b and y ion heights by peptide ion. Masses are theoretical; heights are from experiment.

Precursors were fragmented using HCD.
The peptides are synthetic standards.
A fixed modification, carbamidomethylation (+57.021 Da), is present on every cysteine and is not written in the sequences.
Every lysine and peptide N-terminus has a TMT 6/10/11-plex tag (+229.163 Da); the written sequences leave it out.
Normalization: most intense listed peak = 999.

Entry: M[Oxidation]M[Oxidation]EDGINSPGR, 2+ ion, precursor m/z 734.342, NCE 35
[175.1190, 222] (y1)
[329.1932, 333] (y3)
[377.2056, 111] (b1)
[416.2252, 111] (y4)
[700.3737, 999] (y7)

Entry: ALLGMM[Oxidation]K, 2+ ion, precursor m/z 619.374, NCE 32
[301.2073, 749] (b1)
[376.2757, 250] (y1)
[414.2914, 999] (b2)
[527.3754, 749] (b3)
[584.3969, 250] (b4)
[711.3731, 500] (y4)
[824.4572, 250] (y5)
[937.5412, 250] (y6)

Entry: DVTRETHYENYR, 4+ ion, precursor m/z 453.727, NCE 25
[175.1190, 10] (y1)
[338.1823, 10] (y2)
[345.1971, 50] (b1)
[356.8594, 50] (b7^3+)
[372.6692, 60] (y5^2+)
[411.2138, 30] (b8^3+)
[415.7321, 30] (b5^2+)
[444.2656, 10] (b2)
[452.2252, 90] (y3)
[454.2280, 999] (b9^3+)
[466.2560, 40] (b6^2+)
[489.9040, 60] (y11^3+)
[491.7225, 30] (y7^2+)
[492.2423, 20] (b10^3+)
[534.7854, 290] (b7^2+)
[581.2678, 120] (y4)
[616.3171, 10] (b8^2+)
[744.3311, 80] (y5)

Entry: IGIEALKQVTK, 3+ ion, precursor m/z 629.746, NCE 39
[343.2543, 999] (b1)
[376.2757, 690] (y1)
[400.2757, 523] (b2)
[477.3234, 904] (y2)
[513.3598, 357] (b3)
[531.3578, 380] (y5^2+)
[576.3918, 500] (y3)
[587.8998, 262] (y6^2+)
[592.3943, 690] (b7^2+)
[623.4184, 690] (y7^2+)
[642.4024, 666] (b4)
[656.4236, 595] (b8^2+)
[687.9397, 357] (y8^2+)
[704.4504, 428] (y4)
[705.9579, 333] (b9^2+)
[713.4395, 333] (b5)
[744.4817, 143] (y9^2+)
[756.4817, 166] (b10^2+)
[772.9924, 975] (y10^2+)
[826.5236, 190] (b6)
[1061.7083, 71] (y5)
[1174.7924, 24] (y6)

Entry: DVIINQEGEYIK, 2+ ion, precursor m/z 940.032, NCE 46
[345.1971, 999] (b1)
[376.2757, 170] (y1)
[444.2656, 589] (b2)
[489.3598, 50] (y2)
[557.3496, 330] (b3)
[652.4232, 40] (y3)
[670.4337, 80] (b4)
[784.4766, 40] (b5)
[838.4872, 20] (y5)

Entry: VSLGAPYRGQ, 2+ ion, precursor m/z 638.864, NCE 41
[147.0764, 100] (y1)
[204.0979, 100] (y2)
[329.2386, 390] (b1)
[360.1990, 50] (y3)
[416.2707, 440] (b2)
[529.3547, 220] (b3)
[537.3189, 110] (b8^2+)
[565.8296, 30] (b9^2+)
[586.3762, 999] (b4)
[620.3151, 230] (y5)
[657.4133, 979] (b5)
[691.3522, 90] (y6)
[748.3737, 230] (y7)
[754.4661, 30] (b6)
[861.4577, 160] (y8)
[917.5294, 70] (b7)
[948.4897, 450] (y9)

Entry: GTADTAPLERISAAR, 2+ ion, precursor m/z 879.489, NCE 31
[175.1190, 280] (y1)
[246.1561, 40] (y2)
[287.1917, 40] (b1)
[317.1932, 30] (y3)
[388.2393, 50] (b2)
[404.2252, 40] (y4)
[459.2765, 70] (b3)
[506.7986, 20] (y9^2+)
[517.3093, 100] (y5)
[542.3171, 20] (y10^2+)
[574.3034, 999] (b4)
[592.8409, 949] (y11^2+)
[650.3544, 60] (y12^2+)
[673.4104, 160] (y6)
[675.3511, 80] (b5)
[685.8730, 40] (y13^2+)
[736.3968, 30] (y14^2+)
[746.3882, 210] (b6)
[756.9146, 40] (b13^2+)
[792.4332, 180] (b14^2+)
[843.4410, 50] (b7)
[956.5250, 40] (b8)
[1012.5898, 110] (y9)
[1083.6270, 70] (y10)
[1085.5676, 160] (b9)
[1184.6746, 689] (y11)
[1241.6687, 30] (b10)
[1299.7015, 40] (y12)
[1512.8219, 30] (b13)
[1583.8590, 150] (b14)

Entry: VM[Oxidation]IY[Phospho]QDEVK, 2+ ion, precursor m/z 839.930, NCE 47
[329.2386, 999] (b1)
[376.2757, 809] (y1)
[475.3441, 290] (y2)
[476.2740, 160] (b2)
[589.3581, 20] (b3)
[604.3867, 260] (y3)
[719.4137, 80] (y4)
[847.4723, 40] (y5)
[1090.5020, 20] (y6)